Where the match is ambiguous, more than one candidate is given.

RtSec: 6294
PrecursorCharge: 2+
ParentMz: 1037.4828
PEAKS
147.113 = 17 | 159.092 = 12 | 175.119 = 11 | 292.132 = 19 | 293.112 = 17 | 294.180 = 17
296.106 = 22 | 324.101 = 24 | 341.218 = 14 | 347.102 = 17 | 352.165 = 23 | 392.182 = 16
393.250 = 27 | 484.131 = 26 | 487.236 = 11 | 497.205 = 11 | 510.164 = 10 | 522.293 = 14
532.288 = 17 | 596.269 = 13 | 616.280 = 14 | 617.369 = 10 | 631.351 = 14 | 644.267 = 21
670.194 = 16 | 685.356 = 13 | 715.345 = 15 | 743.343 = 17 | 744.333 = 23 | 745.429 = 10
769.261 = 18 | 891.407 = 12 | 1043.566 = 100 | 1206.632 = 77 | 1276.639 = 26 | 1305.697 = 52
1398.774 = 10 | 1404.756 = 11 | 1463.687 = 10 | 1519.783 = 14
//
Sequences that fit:
* C(cam)YC(cam)ADVVYPMAIVGTAQR	0.99
Mods: carbamidomethylation on C1 and carbamidomethylation on C3
Molecular formula: C89H140N24O27S3
Calculated mass: 2072.9482 Da
Mass error: +1.4 ppm
Intensity explained: 56%
Bonds covered: 10 of 17
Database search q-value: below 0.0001
Observed mass: 2072.951 Da
Order taken from the database: C1-Y2, P9-I12, G14-Q17
Assigned peaks: y_10+ = 1043.566; y_11+ = 1206.632; y_12+ = 1305.697; b_3+ = 484.131; b_2+ = 324.101; a_2+ = 296.106; b_6+ = 769.261; int. C(cam)AD = 347.102; y_5+ = 532.288; b_5+ = 670.194; y_10++ = 522.293; int. AIVG = 341.218; y_6+ = 631.351; y_14+ = 1519.783; y_13+ = 1404.756; y_1+ = 175.119; int. YC(cam)AD = 510.164

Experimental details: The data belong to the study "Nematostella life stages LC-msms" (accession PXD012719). Sample: Nematostella vectensis. Cleavage enzyme: trypsin. Fragmentation by HCD; spectra measured on Q Exactive.